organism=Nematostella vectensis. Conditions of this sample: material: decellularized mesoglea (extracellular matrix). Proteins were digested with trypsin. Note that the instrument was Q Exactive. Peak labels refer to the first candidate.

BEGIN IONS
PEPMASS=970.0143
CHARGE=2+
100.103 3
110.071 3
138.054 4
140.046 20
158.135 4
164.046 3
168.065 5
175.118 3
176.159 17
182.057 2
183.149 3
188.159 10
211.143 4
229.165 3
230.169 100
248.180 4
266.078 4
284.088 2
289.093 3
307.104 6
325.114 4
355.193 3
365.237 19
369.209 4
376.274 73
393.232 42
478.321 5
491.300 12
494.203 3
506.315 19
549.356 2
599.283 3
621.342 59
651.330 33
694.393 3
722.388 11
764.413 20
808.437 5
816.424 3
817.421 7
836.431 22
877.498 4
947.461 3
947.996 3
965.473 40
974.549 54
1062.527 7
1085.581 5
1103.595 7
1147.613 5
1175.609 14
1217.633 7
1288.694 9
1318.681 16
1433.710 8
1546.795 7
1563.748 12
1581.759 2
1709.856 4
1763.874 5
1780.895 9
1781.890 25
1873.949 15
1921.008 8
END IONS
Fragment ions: 230.169 [intact tag], 376.274 [y1], 621.342 [b3], 974.549 [y6], 393.232 [b1], 965.473 [b6], 651.330 [y3], 836.431 [b5], 764.413 [y4], 506.315 [b2], 365.237 [a1], 1318.681 [y9], 1175.609 [b8], 491.300 [y2], 1563.748 [b11], 722.388 [b4], 1288.694 [b9], 1433.710 [y10], 1546.795 [y11], 1217.633 [y8], 1062.527 [b7], 1103.595 [y7], 478.321 [a2], 1147.613 [a8], 808.437 [a5], 1085.581 [y7-H2O], 877.498 [y5], 211.143 [int(PL)], 183.149 [int(PL-CO)], 599.283 [int(PLIC[+57.0215]D)], 694.393 [a4], 947.461 [b6-H2O]
Best candidate: [+229.1629]-YLDTNEPLIC[+57.0215]DK[+229.1629]
Chance of being right: 0.99
Modified residues: a TMT 6/10/11-plex tag on the N-terminus, carbamidomethylation on C10 and a TMT 6/10/11-plex tag on K12; Theoretical neutral mass: 1938.0174 Da; Error: -1.7 ppm; Matched intensity: 77%; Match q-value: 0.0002; Organism: Nematostella vectensis; Observed mass: 1938.014 Da; Order not shown by the fragments: none